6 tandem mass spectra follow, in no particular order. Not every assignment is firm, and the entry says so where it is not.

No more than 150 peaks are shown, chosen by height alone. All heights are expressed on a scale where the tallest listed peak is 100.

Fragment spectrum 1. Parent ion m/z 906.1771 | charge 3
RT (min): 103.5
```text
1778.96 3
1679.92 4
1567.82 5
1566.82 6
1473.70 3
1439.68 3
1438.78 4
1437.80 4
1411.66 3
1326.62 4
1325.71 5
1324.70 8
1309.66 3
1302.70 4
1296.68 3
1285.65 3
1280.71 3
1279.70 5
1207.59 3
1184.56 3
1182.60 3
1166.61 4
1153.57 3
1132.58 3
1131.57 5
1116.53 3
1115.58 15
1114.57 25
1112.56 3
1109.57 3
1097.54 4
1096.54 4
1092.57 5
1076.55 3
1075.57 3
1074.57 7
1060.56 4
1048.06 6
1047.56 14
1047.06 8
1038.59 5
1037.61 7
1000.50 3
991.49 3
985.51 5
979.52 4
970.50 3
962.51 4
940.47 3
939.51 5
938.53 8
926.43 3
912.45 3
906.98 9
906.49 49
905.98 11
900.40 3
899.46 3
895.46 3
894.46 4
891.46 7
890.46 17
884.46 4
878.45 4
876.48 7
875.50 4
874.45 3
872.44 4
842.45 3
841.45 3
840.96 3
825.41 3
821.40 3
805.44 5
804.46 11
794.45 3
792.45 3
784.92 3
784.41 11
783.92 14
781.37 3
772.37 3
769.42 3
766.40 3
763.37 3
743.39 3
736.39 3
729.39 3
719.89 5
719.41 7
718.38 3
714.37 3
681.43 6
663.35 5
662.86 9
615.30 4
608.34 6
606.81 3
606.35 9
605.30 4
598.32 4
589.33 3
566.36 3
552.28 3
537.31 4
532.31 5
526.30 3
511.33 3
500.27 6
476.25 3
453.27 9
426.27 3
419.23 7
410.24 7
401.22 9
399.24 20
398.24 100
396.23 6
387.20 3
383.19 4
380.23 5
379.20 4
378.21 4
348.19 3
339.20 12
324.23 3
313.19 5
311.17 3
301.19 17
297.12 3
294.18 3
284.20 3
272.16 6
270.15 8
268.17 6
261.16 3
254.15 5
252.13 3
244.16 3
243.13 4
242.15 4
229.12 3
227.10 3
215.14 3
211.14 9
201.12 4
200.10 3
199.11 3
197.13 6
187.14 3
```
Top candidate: [Carbamidomethyl]-LTEVKDELEPLLELVEQGIIPPGK (tentative) / LTE[Carbamidomethyl]VKDELEPLLELVEQGIIPPGK (speculative)
Positional isomers that this scan does not fully resolve.
Measured neutral mass: 2715.509 Da
Assigned peaks, taking the likeliest candidate: 199.11 int EP-CO; 201.12 int EV-CO; 211.14 int PL; 215.14 int EL-CO; 227.10 int EP; 229.12 int EV; 243.13 int EL; 244.16 a2; 252.13 int PPG; 254.15 b2-H2O; 272.16 b2; 284.20 int GII; 301.19 y3; 324.23 int PLL; 380.23 y4-H2O; 383.19 b3-H2O; 398.24 y4; 399.24 y4+i; 453.27 int LEPL; 500.27 b4; 511.33 y5; 566.36 int PLLEL; 662.86 b11^2; 681.43 y7; 719.41 b12^2; 743.39 b6; 783.92 b13^2; 872.44 b7; 938.53 y9; 985.51 b8; 1037.61 y10; 1047.06 b18^2; 1047.56 b18^2+i; 1048.06 b18^2+2i; 1096.54 b9-H2O; 1097.54 b9-H2O+i; 1114.57 b9; 1115.58 b9+i; 1279.70 y12; 1280.71 y12+i; 1324.70 b11; 1325.71 b11+i; 1437.80 b12; 1566.82 b13; 1567.82 b13+i; 1679.92 b14; 1778.96 b15

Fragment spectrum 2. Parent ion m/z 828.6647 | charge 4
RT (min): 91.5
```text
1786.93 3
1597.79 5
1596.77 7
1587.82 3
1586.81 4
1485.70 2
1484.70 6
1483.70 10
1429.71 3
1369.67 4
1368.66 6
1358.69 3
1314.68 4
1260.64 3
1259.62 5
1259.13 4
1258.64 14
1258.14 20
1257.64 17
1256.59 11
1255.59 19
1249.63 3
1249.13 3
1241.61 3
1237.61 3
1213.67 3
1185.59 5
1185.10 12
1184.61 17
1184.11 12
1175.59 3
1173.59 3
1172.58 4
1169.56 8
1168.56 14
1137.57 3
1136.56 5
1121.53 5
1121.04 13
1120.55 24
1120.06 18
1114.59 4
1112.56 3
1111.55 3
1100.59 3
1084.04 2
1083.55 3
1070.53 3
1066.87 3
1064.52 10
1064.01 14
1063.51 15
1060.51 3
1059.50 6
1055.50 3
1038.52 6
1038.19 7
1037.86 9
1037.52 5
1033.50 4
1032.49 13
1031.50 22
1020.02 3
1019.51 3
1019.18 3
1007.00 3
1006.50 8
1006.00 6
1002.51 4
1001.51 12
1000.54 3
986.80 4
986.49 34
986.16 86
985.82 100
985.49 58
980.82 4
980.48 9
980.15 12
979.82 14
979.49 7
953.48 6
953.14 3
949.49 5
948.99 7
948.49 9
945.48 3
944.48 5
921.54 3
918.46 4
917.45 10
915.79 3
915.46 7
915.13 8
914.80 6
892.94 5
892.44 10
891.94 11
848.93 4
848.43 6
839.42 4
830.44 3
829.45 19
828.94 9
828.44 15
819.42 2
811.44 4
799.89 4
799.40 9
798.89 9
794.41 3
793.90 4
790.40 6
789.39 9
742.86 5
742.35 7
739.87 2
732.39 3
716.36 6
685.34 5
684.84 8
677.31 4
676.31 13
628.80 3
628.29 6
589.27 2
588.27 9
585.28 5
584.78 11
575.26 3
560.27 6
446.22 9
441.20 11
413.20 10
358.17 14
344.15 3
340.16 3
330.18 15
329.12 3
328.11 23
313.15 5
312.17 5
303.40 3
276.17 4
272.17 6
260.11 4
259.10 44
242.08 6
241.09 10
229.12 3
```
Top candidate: NSGVPDDIFKLDDLSVLDLSHNQLTEC[Propionamide]PR (good)
Monoisotopic mass: 3310.6140 Da
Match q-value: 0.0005
Measured neutral mass: 3310.630 Da
Assigned peaks: 229.12 int DI; 241.09 b3-H2O; 242.08 b3-NH3; 259.10 b3; 260.11 b3+i; 272.17 y2; 276.17 int FK; 328.11 int PDD; 329.12 int PDD+i; 330.18 a4; 340.16 b4-H2O; 344.15 int DDI; 358.17 b4; 441.20 int PDDI; 446.22 y3; 575.26 y4; 584.78 y9^2; 585.28 y9^2+i; 588.27 int PDDIF; 589.27 int PDDIF+i; 628.29 y10^2; 628.80 y10^2+i; 676.31 y5; 677.31 y5+i; 684.84 y11^2; 685.34 y11^2+i; 716.36 int PDDIFK; 742.35 y12^2; 742.86 y12^2+i; 789.39 y6; 790.40 y6+i; 798.89 y13^2; 799.40 y13^2+i; 799.89 y13^2+2i; 839.42 y14-H2O^2; 848.43 y14^2; 848.93 y14^2+i; 891.94 y15^2; 892.44 y15^2+i; 892.94 y15^2+2i; 914.80 y23^3; 915.13 y23^3+i; 915.46 y23^3+2i; 915.79 y23^3+3i; 917.45 y7; 918.46 y7+i; 948.49 y16^2; 948.99 y16^2+i; 949.49 y16^2+2i; 953.14 y24^3; 953.48 y24^3+i; 985.49 y25^3; 985.82 y25^3+i; 986.16 y25^3+2i; 986.49 y25^3+3i; 1006.00 y17^2; 1006.50 y17^2+i; 1007.00 y17^2+2i; 1031.50 y8; 1032.49 y8+i; 1033.50 y8+2i; 1037.52 y27^3; 1037.86 y27^3+i; 1038.19 y27^3+2i; 1038.52 y27^3+3i; 1063.51 y18^2; 1064.01 y18^2+i; 1064.52 y18^2+2i; 1111.55 y19-NH3^2; 1120.06 y19^2; 1120.55 y19^2+i; 1168.56 y9; 1169.56 y9+i; 1175.59 y20-NH3^2; 1184.11 y20^2; 1184.61 y20^2+i; 1185.10 y20^2+2i; 1185.59 y20^2+3i; 1249.13 y21-NH3^2; 1249.63 y21-NH3^2+i; 1255.59 y10; 1256.59 y10+i; 1257.64 y21^2; 1258.14 y21^2+i; 1258.64 y21^2+2i; 1368.66 y11; 1369.67 y11+i; 1483.70 y12; 1484.70 y12+i; 1485.70 y12+2i; 1596.77 y13

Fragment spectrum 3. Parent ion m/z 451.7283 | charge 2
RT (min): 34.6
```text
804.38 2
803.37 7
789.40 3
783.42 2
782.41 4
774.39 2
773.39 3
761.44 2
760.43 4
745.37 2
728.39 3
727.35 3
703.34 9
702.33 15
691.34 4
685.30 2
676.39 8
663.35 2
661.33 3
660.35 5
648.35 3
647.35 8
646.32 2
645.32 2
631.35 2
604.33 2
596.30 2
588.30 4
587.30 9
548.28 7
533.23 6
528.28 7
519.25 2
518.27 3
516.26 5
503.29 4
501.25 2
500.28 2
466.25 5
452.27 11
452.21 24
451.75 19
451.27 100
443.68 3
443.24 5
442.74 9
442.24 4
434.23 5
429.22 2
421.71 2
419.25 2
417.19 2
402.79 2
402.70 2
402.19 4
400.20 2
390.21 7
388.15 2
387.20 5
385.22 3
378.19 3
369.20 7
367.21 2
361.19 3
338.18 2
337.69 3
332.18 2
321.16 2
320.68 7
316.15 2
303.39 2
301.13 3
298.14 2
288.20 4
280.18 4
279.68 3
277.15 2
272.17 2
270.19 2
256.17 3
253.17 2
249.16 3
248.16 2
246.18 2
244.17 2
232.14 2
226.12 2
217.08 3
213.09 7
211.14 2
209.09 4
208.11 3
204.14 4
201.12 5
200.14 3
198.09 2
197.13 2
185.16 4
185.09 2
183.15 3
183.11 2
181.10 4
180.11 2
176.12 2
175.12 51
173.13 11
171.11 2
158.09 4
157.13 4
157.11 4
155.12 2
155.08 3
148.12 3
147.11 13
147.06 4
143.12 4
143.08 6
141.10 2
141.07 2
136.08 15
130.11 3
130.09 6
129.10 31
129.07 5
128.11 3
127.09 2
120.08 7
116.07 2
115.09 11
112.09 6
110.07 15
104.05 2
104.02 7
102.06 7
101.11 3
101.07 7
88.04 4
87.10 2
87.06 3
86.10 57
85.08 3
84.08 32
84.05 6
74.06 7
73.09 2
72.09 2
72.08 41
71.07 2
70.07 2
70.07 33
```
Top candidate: VTDAFGHR (firm)
Monoisotopic mass: 901.4406 Da
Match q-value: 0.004
Measured neutral mass: 901.442 Da
Assigned peaks: 72.08 imm V; 73.09 imm V+i; 74.06 imm T; 88.04 imm D; 110.07 imm H; 112.09 imm R-NH3; 120.08 imm F; 157.11 y1-H2O; 158.09 y1-NH3; 173.13 a2; 175.12 y1; 176.12 y1+i; 183.11 b2-H2O; 201.12 b2; 298.14 b3-H2O; 316.15 b3; 369.20 y3; 402.19 y7^2; 402.70 y7^2+i; 516.26 y4; 587.30 y5; 588.30 y5+i; 685.30 y6-NH3; 702.33 y6; 703.34 y6+i; 803.37 y7; 804.38 y7+i

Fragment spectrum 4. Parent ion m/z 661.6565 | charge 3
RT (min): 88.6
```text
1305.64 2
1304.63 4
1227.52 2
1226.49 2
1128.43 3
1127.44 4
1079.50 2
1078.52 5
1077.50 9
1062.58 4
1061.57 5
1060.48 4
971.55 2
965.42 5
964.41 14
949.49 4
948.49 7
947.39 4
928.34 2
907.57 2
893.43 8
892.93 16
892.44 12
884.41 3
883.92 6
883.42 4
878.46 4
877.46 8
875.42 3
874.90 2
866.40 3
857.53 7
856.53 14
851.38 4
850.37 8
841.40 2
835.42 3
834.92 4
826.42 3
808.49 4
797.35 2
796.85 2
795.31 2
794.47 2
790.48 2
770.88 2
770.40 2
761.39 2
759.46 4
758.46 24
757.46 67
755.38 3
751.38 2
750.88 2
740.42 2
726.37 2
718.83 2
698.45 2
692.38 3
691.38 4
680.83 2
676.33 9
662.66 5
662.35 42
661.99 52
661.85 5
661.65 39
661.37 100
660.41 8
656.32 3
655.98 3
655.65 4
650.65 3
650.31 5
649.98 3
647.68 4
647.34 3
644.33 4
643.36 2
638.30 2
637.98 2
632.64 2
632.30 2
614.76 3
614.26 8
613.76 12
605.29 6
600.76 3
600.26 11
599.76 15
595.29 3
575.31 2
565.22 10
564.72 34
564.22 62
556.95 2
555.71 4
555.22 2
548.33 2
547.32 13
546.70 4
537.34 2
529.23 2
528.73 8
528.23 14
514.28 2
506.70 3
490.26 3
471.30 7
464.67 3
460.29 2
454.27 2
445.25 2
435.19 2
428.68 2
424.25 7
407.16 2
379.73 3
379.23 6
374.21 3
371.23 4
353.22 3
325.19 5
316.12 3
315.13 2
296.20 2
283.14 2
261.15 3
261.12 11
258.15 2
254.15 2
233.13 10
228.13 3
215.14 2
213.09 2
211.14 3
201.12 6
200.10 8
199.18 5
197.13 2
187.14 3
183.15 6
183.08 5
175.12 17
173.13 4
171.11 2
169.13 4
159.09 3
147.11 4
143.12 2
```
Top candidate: AQDEAFALQDVPLSSVVR with a calcium ion in place of two protons (+37.947 Da); the site is not settled (tentative)
Measured neutral mass: 1981.948 Da
Assigned peaks: 175.12 y1; 183.08 b2-NH3; 200.10 b2; 315.13 b3; 379.23 y7^2; 379.73 y7^2+i; 460.29 y4; 547.32 y5; 548.33 y5+i; 556.95 y15^3; 595.29 y16^3; 637.98 y17^3; 655.65 precursor-H2O^3; 655.98 precursor-H2O^3+i; 656.32 precursor-H2O^3+2i; 661.65 precursor^3; 661.99 precursor^3+i; 757.46 y7; 758.46 y7+i; 759.46 y7+2i; 834.92 y15^2; 835.42 y15^2+i; 856.53 y8; 857.53 y8+i; 883.42 y16-H2O^2; 883.92 y16-NH3^2; 892.44 y16^2; 892.93 y16^2+i; 893.43 y16^2+2i; 971.55 y9; 1127.44 b10; 1226.49 b11

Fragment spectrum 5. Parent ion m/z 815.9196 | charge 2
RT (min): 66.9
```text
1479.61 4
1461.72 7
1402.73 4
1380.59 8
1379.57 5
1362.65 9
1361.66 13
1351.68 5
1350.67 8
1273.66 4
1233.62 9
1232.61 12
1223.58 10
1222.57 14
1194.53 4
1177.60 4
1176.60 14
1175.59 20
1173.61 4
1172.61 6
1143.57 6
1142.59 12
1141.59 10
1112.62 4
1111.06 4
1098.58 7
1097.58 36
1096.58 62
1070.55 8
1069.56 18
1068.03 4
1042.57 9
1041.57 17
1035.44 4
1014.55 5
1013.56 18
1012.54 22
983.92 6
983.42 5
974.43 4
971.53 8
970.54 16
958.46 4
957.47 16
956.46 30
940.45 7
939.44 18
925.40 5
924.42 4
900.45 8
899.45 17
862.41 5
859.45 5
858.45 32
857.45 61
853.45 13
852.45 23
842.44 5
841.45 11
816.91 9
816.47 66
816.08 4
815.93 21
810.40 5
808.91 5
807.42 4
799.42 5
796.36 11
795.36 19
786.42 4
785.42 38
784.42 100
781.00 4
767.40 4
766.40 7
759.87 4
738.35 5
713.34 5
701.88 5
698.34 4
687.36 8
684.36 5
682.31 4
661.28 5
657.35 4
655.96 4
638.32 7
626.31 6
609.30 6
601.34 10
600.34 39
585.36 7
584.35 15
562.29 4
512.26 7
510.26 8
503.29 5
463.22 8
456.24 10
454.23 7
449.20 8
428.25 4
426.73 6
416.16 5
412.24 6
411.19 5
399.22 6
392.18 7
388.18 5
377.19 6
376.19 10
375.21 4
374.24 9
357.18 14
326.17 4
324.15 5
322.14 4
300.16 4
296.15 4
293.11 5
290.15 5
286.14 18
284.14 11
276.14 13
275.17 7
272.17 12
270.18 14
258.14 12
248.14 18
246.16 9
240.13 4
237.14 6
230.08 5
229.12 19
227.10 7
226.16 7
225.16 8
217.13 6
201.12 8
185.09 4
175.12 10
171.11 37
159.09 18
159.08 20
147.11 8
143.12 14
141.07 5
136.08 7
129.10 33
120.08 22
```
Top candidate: VAVEYLD[Carbamidomethyl]PSPEVQK (fair) / VAVE[Carbamidomethyl]YLDPSPEVQK (speculative)
Positional isomers that this scan does not fully resolve.
Measured neutral mass: 1629.825 Da
Assigned peaks, taking the likeliest candidate: 129.10 y1-H2O; 136.08 imm Y; 143.12 a2; 147.11 y1; 171.11 b2; 258.14 y2-NH3; 270.18 b3; 275.17 y2; 300.16 int AVE; 326.17 int PEV; 357.18 int EVQ; 374.24 y3; 392.18 int VEY; 399.22 b4; 411.19 int PSPE; 449.20 int YLD[Carbamidomethyl]; 463.22 int AVEY; 503.29 y4; 510.26 int PSPEV; 562.29 b5; 600.34 y5; 601.34 y5+i; 657.35 b6-H2O; 687.36 y6; 766.40 y7-H2O; 767.40 y7-H2O+i; 784.42 y7; 785.42 y7+i; 786.42 y7+2i; 939.44 y8-NH3; 940.45 y8-NH3+i; 956.46 y8; 957.47 y8+i; 958.46 y8+2i; 1069.56 y9; 1232.61 y10; 1233.62 y10+i; 1361.66 y11; 1362.65 y11+i

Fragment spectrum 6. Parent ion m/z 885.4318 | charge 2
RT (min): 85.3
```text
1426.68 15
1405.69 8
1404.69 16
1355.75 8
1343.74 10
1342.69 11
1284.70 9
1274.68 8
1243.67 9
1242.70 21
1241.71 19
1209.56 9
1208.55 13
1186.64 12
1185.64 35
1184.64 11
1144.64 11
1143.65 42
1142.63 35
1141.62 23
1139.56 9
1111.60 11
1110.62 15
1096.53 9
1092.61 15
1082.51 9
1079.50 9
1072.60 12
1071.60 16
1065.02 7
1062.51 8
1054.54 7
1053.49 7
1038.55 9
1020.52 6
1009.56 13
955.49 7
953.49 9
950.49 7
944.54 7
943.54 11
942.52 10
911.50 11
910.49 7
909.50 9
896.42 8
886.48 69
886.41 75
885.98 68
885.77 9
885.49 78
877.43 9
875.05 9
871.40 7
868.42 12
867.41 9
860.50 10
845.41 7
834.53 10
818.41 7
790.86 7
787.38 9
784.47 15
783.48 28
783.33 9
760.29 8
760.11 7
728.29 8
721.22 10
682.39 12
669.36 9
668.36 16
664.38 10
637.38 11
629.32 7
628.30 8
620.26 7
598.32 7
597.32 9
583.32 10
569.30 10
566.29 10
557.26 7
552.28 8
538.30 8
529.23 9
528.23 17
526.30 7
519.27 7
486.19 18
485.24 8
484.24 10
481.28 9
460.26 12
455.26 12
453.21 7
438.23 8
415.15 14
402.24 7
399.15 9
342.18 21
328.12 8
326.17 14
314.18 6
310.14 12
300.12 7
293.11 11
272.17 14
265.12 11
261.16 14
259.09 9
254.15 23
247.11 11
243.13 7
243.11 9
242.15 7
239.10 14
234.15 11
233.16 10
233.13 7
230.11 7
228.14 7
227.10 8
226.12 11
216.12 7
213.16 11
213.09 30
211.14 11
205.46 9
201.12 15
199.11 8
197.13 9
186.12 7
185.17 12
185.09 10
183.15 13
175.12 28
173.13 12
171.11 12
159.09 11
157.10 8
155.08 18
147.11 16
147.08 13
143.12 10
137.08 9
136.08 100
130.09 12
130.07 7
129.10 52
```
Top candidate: SPDDAVFQ[Deamidated]QIALSYSK (good) / SPDDAVFQQ[Deamidated]IALSYSK (speculative)
Positional isomers that this scan does not fully resolve.
Monoisotopic mass: 1768.8519 Da
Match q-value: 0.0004
Measured neutral mass: 1768.849 Da
Assigned peaks, taking the likeliest candidate: 129.10 y1-H2O; 130.09 y1-NH3; 136.08 imm Y; 137.08 imm Y+i; 147.11 y1; 157.10 a2; 185.09 b2; 234.15 y2; 300.12 b3; 328.12 int PDD; 399.15 int PDDA; 415.15 b4; 455.26 y8^2; 484.24 y4; 486.19 b5; 597.32 y5; 598.32 y5+i; 668.36 y6; 669.36 y6+i; 909.50 y8; 1038.55 y9; 1185.64 y10; 1186.64 y10+i; 1284.70 y11

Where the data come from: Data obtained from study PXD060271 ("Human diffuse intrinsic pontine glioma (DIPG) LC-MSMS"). The sample was obtained from Homo sapiens. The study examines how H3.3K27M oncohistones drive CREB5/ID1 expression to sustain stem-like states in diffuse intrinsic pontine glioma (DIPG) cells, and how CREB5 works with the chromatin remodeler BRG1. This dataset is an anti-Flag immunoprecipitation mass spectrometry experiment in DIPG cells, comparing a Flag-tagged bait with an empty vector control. Conditions of this sample: material: cells; extract: anti-Flag immunoprecipitation. Proteolysis: trypsin. Instrument: Q Exactive HF, HCD.